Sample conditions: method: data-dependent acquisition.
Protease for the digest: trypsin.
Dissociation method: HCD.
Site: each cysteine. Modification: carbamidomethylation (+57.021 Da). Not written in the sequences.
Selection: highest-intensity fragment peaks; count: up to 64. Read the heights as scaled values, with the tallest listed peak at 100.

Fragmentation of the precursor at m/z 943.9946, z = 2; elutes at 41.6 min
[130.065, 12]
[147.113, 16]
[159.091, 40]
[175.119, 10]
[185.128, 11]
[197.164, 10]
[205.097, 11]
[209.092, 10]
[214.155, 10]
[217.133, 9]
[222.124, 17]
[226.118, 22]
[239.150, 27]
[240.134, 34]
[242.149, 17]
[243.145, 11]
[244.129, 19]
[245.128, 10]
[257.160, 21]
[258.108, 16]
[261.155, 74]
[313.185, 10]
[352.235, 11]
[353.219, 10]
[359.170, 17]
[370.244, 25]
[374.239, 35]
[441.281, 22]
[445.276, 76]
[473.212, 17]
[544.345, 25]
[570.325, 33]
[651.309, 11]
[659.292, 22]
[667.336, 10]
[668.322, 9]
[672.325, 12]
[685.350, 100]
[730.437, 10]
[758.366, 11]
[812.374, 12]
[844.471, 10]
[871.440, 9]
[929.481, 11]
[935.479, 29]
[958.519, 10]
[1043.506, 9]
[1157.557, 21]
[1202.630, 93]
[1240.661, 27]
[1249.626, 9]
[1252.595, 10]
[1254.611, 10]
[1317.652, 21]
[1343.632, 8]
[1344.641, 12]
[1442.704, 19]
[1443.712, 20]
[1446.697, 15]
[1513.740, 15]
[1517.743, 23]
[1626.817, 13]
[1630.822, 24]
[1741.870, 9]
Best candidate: KQLAEDPFNNWVALNK, probability 99%
Mods: none
Error: +3.2 ppm
Intensity explained: 82%
Specificity: one end was not made by the enzyme
Order not fixed by the main ion series: K1-Q2, P7-N9
Peak assignments: y1 = 147.113 | y2 = 261.155 | y3 = 374.239 | y4 = 445.276 | y5 = 544.345 | y7 = 844.471 | y10 = 1202.630 | y11 = 1317.652 | y12 = 1446.697 | y13 = 1517.743 | y14 = 1630.822 | b2 = 257.160 | b3 = 370.244 | b4 = 441.281 | b5 = 570.325 | b6 = 685.350 | b9 = 1043.506 | b10 = 1157.557 | b11 = 1343.632 | b11(2+) = 672.325 | b12 = 1442.704 | b13 = 1513.740 | b14 = 1626.817 | y2-H2O = 243.145 | y2-NH3 = 244.129 | b2-H2O = 239.150 | b2-NH3 = 240.134 | b3-H2O = 352.235 | b3-NH3 = 353.219 | b6-H2O = 667.336 | b6-NH3 = 668.322 | prec-NH3(2+) = 935.479 | LA internal = 185.128 | QL-CO internal = 214.155 | PF-CO internal = 217.133 | QL internal = 242.149 | PF internal = 245.128 | QLA internal = 313.185 | PFN internal = 359.170 | PFNN internal = 473.212 | PFNNW internal = 659.292 | PFNNWV internal = 758.366 | Imm-W = 159.091 | b11 iso1 = 1344.641 | b12 iso1 = 1443.712